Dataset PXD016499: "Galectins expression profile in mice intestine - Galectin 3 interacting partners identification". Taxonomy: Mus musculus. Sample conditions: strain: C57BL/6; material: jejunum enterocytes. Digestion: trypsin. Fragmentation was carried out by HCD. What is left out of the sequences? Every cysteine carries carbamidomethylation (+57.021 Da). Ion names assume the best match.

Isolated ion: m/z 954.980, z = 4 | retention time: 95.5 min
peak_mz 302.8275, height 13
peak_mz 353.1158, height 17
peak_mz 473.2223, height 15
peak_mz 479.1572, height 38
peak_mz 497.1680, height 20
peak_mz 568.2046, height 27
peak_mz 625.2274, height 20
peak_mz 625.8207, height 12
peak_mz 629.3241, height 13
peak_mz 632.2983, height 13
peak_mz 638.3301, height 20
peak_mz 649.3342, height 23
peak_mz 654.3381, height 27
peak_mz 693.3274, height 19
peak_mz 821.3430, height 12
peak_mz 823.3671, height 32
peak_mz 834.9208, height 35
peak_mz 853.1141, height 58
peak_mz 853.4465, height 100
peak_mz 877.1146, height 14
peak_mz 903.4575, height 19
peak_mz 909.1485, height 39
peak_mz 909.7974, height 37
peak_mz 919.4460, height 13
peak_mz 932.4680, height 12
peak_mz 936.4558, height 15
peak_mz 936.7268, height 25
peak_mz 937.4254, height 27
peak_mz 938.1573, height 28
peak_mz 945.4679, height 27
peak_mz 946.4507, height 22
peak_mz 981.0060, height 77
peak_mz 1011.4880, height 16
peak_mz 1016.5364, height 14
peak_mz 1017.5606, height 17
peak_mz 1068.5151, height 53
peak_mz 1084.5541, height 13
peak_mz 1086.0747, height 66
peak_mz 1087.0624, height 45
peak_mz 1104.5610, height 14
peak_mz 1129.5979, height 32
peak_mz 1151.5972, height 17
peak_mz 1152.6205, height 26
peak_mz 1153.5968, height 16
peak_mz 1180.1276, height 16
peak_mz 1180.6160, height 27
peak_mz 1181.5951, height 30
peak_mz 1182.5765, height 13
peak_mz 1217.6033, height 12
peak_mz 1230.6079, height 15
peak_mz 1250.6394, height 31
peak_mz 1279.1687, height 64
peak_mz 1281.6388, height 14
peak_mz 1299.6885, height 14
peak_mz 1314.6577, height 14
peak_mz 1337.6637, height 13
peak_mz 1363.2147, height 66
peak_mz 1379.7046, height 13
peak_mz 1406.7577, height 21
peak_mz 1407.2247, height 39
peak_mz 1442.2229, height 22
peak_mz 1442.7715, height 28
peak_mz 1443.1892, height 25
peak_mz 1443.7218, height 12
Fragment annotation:
| m/z | ion |
|---|---|
| 638.3301 | y6 |
| 649.3342 | y12++ |
| 932.4680 | y17++ |
| 981.0060 | y18++ |
| 654.3381 | y18+++ |
| 1086.0747 | y20++ |
| 1129.5979 | y21++ |
| 1180.1276 | y22++ |
| 1279.1687 | y24++ |
| 853.1141 | y24+++ |
| 1314.6577 | y25++ |
| 1363.2147 | y26++ |
| 909.1485 | y26+++ |
| 938.1573 | y27+++ |
| 1442.2229 | y28++ |
| 353.1158 | b2 |
| 497.1680 | b4 |
| 568.2046 | b5 |
| 625.2274 | b6 |
| 821.3430 | b8 |
| 479.1572 | b4-H2O |
| 853.4465 | y24+++ M+1 |
Matches:
1) (ac)-M(ox)YSGAGPVLASPAPTTSPIPGYAFKPPPRPDFGTTGR 90%
Modifications: acetylation on the N-terminus and oxidation on M1
Molecular formula: C174H262N44O51S
Theoretical neutral mass: 3815.8981 Da
Explained intensity: 47%
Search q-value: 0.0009
Protein match: Protein argonaute-2 (Ago2, Q8CJG0)
Protein's organism: Mus musculus